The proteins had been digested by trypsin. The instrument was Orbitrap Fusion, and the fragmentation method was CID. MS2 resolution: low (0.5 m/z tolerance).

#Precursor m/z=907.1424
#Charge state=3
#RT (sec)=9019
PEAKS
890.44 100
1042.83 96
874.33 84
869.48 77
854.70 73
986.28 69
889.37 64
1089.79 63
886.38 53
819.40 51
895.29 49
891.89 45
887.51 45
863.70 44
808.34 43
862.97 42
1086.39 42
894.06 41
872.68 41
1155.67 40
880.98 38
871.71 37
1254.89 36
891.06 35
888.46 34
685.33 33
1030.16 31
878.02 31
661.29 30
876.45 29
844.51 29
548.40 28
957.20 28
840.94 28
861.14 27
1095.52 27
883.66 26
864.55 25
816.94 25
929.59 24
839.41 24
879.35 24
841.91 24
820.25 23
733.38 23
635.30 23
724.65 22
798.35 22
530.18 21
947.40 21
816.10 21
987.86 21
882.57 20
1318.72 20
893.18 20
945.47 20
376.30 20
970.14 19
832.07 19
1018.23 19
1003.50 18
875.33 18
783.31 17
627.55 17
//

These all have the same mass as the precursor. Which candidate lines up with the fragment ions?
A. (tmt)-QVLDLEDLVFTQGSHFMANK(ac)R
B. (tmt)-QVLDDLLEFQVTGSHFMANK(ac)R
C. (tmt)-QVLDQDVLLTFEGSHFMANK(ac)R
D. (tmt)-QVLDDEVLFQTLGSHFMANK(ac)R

A: (tmt)-QVLDLEDLVFTQGSHFMANK(ac)R.

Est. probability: 99%
Interpreted peaks: y5 661.29 | y12-H2O++ 724.65 | y12++ 733.38 | y13++ 783.31 | y6 808.34 | b12++ 816.10 | y14++ 839.41 | b13++ 844.51 | b14-H2O++ 879.35 | y7 945.47 | y17++ 1018.23 | b16++ 1030.16 | b7 1042.83 | y9 1089.79 | b17++ 1095.52 | b8 1155.67 | b9 1254.89 | y11 1318.72